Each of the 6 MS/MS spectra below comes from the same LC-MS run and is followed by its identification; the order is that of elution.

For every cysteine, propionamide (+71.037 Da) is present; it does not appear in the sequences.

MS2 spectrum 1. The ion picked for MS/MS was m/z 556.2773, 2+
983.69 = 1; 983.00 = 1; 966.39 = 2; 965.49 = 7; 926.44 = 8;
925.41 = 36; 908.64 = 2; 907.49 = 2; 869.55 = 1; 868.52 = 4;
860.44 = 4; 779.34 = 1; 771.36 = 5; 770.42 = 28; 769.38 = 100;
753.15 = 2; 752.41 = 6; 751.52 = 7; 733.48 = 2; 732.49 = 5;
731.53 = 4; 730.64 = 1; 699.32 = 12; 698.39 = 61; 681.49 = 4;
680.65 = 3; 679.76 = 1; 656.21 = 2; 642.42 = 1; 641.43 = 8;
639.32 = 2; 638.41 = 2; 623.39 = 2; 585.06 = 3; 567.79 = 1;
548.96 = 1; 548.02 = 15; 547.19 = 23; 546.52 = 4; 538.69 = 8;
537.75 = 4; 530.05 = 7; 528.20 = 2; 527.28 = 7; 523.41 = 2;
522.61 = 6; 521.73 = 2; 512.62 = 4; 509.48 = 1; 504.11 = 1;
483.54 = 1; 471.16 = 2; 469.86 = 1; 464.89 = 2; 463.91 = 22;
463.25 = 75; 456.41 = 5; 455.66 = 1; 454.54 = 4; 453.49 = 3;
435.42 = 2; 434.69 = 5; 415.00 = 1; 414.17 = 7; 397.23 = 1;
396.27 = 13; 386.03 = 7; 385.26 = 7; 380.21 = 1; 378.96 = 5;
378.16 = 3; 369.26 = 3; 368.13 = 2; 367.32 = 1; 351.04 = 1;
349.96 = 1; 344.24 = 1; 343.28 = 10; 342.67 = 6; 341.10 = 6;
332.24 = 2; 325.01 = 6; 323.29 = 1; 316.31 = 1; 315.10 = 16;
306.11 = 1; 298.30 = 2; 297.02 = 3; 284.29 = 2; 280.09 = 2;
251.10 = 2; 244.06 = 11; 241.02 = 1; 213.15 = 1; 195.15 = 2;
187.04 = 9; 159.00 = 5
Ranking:
1. SVGVAGNADGHK [almost certain]
Calculated monoisotopic mass: 1110.5418 Da
Precursor mass error: -1.6 ppm
Explained intensity: 68%
Backbone bonds with an ion: 9 of 11
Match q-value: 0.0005
Annotated peaks: y8 769.38; y10++ 463.25; y7 698.39; y10 925.41; y8 13C 770.42; precursor-H2O++ 547.19; a4 315.10; b5-H2O 396.27; y7 13C 699.32; b3 244.06; b4 343.28; b2 187.04; y6 641.43; y10 13C 926.44; y5 527.28; y8++ 385.26; b5 414.17; b11 965.49; y3 341.10; y4 456.41; a2 159.00; y9 868.52; b11 13C 966.39; y10-H2O 907.49; y5 13C 528.20; y9 13C 869.55; y6 13C 642.42; b5 13C 415.00; b5-H2O 13C 397.23

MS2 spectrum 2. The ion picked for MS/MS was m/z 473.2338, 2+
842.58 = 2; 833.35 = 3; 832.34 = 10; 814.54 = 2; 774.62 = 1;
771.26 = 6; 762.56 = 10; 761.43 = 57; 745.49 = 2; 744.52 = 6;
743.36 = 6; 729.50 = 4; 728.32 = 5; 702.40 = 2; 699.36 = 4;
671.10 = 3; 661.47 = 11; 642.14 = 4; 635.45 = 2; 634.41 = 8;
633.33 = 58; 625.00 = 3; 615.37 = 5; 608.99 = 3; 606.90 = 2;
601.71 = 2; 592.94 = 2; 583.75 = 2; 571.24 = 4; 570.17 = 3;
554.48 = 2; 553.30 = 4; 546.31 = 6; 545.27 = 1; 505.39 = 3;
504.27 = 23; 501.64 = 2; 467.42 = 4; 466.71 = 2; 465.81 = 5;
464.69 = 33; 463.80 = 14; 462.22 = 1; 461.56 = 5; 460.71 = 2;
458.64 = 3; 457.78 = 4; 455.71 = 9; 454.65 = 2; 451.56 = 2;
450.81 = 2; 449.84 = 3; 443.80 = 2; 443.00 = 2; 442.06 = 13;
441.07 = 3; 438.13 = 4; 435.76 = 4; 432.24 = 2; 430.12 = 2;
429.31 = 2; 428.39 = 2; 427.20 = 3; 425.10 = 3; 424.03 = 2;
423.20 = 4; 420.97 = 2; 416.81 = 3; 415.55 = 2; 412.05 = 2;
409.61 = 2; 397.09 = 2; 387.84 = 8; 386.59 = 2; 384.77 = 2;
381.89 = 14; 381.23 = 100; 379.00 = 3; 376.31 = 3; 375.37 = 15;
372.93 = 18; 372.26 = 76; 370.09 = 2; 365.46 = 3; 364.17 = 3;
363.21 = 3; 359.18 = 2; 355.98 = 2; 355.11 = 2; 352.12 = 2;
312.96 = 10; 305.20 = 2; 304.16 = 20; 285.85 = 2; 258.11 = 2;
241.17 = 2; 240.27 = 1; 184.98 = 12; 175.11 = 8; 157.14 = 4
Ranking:
1. LAQEEAER [almost certain]
Calculated monoisotopic mass: 944.4563 Da
Precursor mass error: -3.5 ppm
Explained intensity: 65%
Backbone bonds with an ion: 7 of 7
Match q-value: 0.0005
Annotated peaks: y6++ 381.23; y6-H2O++ 372.26; y5 633.33; y6 761.43; precursor-H2O++ 464.69; y4 504.27; y2 304.16; y3 375.37; b4 442.06; b2 184.98; y6 13C 762.56; b3 312.96; y7 832.34; y1 175.11; y5 13C 634.41; b7 771.26; b5-H2O 553.30; b5 571.24; y4 13C 505.39; b4-NH3 425.10; y7 13C 833.35; y3 13C 376.31; b5-H2O 13C 554.48; b4 13C 443.00

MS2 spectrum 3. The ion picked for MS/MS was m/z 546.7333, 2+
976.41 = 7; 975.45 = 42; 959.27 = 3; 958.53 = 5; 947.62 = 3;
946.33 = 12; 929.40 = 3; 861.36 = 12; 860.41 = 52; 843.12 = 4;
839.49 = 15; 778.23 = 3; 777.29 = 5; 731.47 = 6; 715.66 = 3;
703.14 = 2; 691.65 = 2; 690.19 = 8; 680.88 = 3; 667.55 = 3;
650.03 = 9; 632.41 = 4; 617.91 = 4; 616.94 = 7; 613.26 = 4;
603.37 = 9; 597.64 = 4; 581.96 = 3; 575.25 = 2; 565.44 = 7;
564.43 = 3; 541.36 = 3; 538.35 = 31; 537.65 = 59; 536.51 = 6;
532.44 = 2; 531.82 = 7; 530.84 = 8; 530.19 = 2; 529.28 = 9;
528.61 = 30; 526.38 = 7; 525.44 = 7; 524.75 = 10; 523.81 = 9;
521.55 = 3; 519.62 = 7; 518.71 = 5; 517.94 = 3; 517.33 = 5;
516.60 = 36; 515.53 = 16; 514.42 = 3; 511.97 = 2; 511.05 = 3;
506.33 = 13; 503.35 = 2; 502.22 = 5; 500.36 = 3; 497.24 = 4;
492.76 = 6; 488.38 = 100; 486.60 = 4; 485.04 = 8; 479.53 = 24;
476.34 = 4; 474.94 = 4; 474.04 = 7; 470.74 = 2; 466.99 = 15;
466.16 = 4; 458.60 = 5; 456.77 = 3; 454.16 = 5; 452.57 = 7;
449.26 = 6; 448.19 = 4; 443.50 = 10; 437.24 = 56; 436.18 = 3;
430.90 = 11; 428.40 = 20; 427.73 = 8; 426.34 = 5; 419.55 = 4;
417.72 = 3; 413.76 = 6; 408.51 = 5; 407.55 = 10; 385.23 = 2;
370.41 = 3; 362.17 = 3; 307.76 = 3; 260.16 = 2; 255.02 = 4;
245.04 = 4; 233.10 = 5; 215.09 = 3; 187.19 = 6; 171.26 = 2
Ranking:
1. KGEQCNEDV [almost certain]
Calculated monoisotopic mass: 1091.4553 Da
Precursor mass error: -3.0 ppm
Explained intensity: 36%
Backbone bonds with an ion: 5 of 8
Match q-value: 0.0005
Annotated peaks: b8++ 488.38; precursor-H2O++ 537.65; b7 860.41; b8 975.45; y8-H2O 946.33; b7 13C 861.36; b7++ 430.90; b4 443.50; y5 650.03; b8 13C 976.41; b6 731.47; y2 233.10; b4-NH3 426.34; y4 476.34; y3 362.17

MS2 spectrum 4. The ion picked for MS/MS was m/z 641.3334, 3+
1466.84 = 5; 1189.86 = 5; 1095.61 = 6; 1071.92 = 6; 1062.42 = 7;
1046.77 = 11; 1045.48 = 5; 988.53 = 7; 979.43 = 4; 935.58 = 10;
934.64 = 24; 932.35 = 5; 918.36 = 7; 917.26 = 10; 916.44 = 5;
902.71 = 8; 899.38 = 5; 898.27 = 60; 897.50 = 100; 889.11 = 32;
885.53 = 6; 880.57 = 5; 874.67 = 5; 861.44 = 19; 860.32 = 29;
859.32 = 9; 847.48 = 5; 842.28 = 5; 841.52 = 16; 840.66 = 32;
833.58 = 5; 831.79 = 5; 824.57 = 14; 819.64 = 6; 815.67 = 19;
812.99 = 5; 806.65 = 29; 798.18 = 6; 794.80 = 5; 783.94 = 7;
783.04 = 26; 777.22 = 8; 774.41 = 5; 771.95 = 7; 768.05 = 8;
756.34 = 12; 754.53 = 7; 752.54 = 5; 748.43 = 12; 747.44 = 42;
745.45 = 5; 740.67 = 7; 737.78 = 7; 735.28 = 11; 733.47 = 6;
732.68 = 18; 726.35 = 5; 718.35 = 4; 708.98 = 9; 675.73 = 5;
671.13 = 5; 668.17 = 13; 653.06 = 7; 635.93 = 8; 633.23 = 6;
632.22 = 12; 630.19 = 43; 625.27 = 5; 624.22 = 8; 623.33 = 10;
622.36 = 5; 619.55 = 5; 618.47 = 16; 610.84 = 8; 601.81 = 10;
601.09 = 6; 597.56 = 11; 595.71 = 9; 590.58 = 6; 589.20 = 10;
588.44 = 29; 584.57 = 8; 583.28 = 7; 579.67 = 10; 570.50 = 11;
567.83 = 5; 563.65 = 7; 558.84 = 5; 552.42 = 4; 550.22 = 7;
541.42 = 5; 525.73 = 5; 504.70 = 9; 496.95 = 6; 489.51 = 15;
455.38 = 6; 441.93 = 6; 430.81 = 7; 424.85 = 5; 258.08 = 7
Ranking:
1. KNDTEFAQKIEETLQK [almost certain]
Calculated monoisotopic mass: 1920.9793 Da
Precursor mass error: -0.5 ppm
Explained intensity: 40%
Backbone bonds with an ion: 13 of 15
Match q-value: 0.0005
Annotated peaks: y15++ 897.50; y6 747.44; y14++ 840.66; b5 or b10++ 588.44; b7 806.65; y13++ 783.04; b8 934.64; b14-H2O++ 815.67; y12++ 732.68; y5 618.47; y4 489.51; b14++ 824.57; y11++ 668.17; y6 13C 748.43; b6 735.28; b5-H2O 570.50; b8 13C 935.58; b10-H2O++ 579.67; b13++ 768.05; b11++ 653.06; y5 13C 619.55

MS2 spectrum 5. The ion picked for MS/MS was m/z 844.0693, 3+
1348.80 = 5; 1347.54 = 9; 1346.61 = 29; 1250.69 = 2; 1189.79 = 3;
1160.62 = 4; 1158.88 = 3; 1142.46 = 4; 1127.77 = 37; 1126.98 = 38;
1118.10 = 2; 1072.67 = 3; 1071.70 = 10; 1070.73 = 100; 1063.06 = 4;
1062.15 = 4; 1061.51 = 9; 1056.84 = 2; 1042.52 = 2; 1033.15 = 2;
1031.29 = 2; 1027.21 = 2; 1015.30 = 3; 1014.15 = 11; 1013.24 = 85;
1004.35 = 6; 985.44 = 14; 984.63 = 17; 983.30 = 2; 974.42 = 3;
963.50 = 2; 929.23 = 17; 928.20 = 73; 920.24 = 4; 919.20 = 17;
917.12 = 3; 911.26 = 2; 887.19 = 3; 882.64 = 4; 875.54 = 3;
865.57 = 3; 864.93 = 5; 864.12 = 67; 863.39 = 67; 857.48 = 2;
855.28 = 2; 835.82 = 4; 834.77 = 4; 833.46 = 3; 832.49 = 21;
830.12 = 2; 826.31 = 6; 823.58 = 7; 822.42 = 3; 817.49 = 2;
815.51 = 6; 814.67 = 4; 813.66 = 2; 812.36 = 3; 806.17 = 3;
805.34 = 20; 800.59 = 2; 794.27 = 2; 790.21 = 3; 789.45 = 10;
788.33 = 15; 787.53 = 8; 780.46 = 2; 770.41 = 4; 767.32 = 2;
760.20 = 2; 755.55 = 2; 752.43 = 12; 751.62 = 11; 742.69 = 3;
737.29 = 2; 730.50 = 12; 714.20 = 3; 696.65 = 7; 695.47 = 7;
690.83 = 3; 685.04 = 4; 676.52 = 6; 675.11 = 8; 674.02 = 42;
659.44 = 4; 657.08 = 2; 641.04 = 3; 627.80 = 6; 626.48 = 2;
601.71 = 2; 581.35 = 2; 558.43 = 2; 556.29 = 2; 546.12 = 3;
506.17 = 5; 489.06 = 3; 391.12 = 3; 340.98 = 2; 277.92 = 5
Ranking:
1. YNLDGLEPMEDYEEHPPKVVR [almost certain]
Calculated monoisotopic mass: 2529.1846 Da
Precursor mass error: +0.6 ppm
Explained intensity: 49%
Backbone bonds with an ion: 9 of 20
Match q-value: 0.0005
Annotated peaks: y18++ 1070.73; y17++ 1013.24; y15++ 928.20; y14++ 863.39; y19++ 1126.98; y7 832.49; b7 805.34; y15-H2O++ 919.20; y16++ 984.63; b7-NH3 788.33; y18-H2O++ 1061.51; b7-H2O 787.53; y6 695.47; b4 506.17; y11++ 685.04; b7 13C 806.17; y7 13C 833.46; b3 391.12

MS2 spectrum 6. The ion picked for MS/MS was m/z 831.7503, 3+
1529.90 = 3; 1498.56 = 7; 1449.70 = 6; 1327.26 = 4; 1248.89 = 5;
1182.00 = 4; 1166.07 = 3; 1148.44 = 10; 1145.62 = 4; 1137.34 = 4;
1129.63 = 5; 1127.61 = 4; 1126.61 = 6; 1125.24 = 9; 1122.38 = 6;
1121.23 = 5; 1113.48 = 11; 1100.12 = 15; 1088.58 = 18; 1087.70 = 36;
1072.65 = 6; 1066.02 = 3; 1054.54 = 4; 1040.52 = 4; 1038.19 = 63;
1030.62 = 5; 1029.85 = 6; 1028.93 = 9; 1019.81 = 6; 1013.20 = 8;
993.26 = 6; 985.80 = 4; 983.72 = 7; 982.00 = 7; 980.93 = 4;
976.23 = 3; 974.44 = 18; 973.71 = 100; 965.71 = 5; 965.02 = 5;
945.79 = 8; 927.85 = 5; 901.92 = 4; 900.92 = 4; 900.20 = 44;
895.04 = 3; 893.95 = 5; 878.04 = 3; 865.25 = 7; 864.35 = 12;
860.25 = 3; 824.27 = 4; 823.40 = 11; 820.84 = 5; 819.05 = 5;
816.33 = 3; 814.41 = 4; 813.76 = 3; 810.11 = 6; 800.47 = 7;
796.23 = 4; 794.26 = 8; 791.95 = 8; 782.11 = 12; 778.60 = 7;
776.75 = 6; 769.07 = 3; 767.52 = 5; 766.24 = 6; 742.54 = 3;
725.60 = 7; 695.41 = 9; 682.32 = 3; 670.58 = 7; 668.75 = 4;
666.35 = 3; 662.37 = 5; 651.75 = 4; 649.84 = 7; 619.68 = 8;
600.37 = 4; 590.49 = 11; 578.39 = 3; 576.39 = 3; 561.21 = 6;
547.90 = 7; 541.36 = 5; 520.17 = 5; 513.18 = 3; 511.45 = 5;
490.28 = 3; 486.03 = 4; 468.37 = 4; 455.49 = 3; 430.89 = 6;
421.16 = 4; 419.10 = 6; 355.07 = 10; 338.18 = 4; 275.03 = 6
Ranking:
1. YGVVEFAEDGSVISIEEKPAEPK [almost certain]
Calculated monoisotopic mass: 2492.2323 Da
Precursor mass error: -1.3 ppm
Explained intensity: 39%
Backbone bonds with an ion: 9 of 22
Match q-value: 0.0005
Annotated peaks: y18++ 973.71; y19++ 1038.19; y17++ 900.20; y20++ 1087.70; y16++ 864.35; y3-H2O 355.07; b21++ 1125.24; y19-H2O++ 1028.93; b6 695.41; b4 419.10; b7 766.24; y5 541.36; y9 1040.52; y14++ 742.54

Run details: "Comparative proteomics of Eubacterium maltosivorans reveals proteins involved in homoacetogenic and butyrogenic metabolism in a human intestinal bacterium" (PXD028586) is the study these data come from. Species sampled: Eubacterium maltosivorans. Eubacterium maltosivorans, a human intestinal acetogen, was grown on lactate plus acetate, on H2/CO2, or on glucose to find proteins involved in lactate use and in the Wood-Ljungdahl pathway. Cell proteomes from each growth condition (three biological replicates each) were compared. Recorded for this sample: material: cells; time: late exponential phase. Protein cleavage by trypsin. The peptide ions were fragmented by CID; the mass spectrometer was LTQ Orbitrap. Expect fragment mass errors of up to 0.5 m/z.